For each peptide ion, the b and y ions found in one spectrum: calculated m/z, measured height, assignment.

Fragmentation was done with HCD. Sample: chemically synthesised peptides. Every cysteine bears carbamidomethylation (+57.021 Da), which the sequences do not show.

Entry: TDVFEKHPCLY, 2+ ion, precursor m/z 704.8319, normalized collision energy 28
182.08 <21>(y1)  217.08 <81>(b2)  295.17 <14>(y2)  316.15 <54>(b3)
455.20 <6>(y3)  463.22 <8>(b4)  547.26 <24>(y8^2)  552.25 <100>(y4)
557.75 <76>(b9^2)  592.26 <18>(b5)  596.79 <63>(y9^2)  614.29 <57>(b10^2)
654.31 <16>(y10^2)  689.31 <19>(y5)  720.36 <8>(b6)  817.40 <34>(y6)
857.42 <16>(b7)  946.45 <54>(y7)  954.47 <8>(b8)  1093.51 <89>(y8)
1192.58 <21>(y9)  1307.61 <6>(y10)

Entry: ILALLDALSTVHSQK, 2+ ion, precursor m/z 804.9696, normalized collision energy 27
147.11 <31>(y1)  227.18 <33>(b2)  298.21 <75>(b3)  362.20 <22>(y3)
411.30 <48>(b4)  499.26 <33>(y4)  524.38 <16>(b5)  598.33 <15>(y5)
639.41 <9>(b6)  656.37 <28>(y12^2)  691.89 <68>(y13^2)  699.38 <17>(y6)
710.44 <25>(b7)  748.43 <11>(y14^2)  786.41 <62>(y7)  823.53 <14>(b8)
899.49 <35>(y8)  970.53 <29>(y9)  1085.56 <100>(y10)  1198.64 <65>(y11)
1247.74 <16>(b12)  1311.73 <20>(y12)  1382.76 <24>(y13)

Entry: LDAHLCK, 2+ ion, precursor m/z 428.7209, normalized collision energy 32
147.11 <100>(y1)  229.12 <26>(b2)  279.15 <15>(y4^2)  307.14 <27>(y2)
314.67 <14>(y5^2)  372.18 <21>(y6^2)  420.23 <26>(y3)  628.32 <15>(y5)
743.35 <26>(y6)

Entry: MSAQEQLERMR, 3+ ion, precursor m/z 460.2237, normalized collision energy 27
175.12 <2>(y1)  219.08 <4>(b2)  416.73 <3>(y6^2)  462.26 <2>(y3)
481.25 <6>(y7^2)  537.26 <1>(b9^2)  545.28 <11>(y8^2)  580.80 <45>(y9^2)
624.31 <100>(y10^2)

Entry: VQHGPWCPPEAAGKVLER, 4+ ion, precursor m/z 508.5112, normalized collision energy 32
175.12 <7>(y1)  228.13 <3>(b2)  353.18 <7>(b6^2)  365.19 <4>(b3)
389.56 <18>(y11^3)  417.25 <4>(y3)  433.19 <6>(b7^2)  486.78 <3>(y9^2)
516.31 <6>(y4)  535.30 <50>(y10^2)  583.83 <100>(y11^2)  644.41 <1>(y5)
663.85 <5>(y12^2)  701.43 <6>(y6)  705.35 <9>(b6)  772.47 <5>(y7)
843.50 <10>(y8)  865.38 <4>(b7)  972.55 <4>(y9)  1069.60 <7>(y10)

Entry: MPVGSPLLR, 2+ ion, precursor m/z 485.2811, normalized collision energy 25
175.12 <1>(y1)  229.10 <8>(b2)  249.67 <1>(y4^2)  293.19 <1>(y5^2)
328.17 <18>(b3)  371.23 <3>(y7^2)  385.19 <2>(b4)  419.76 <100>(y8^2)
472.22 <3>(b5)  498.34 <9>(y4)  585.37 <5>(y5)  642.39 <40>(y6)
682.36 <1>(b7)  741.46 <30>(y7)  838.51 <29>(y8)

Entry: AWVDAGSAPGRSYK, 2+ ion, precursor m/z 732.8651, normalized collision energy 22
147.11 <8>(y1)  258.12 <87>(b2)  357.19 <23>(b3)  397.21 <7>(y3)
472.22 <35>(b4)  497.26 <49>(y10^2)  543.26 <36>(b5)  554.77 <11>(y11^2)
600.28 <8>(b6)  604.31 <91>(y12^2)  687.31 <22>(b7)  697.35 <8>(y13^2)
707.38 <100>(y6)  758.35 <30>(b8)  778.42 <31>(y7)  865.45 <26>(y8)
922.47 <81>(y9)  993.51 <59>(y10)  1108.54 <62>(y11)  1207.61 <34>(y12)
1318.62 <23>(b13)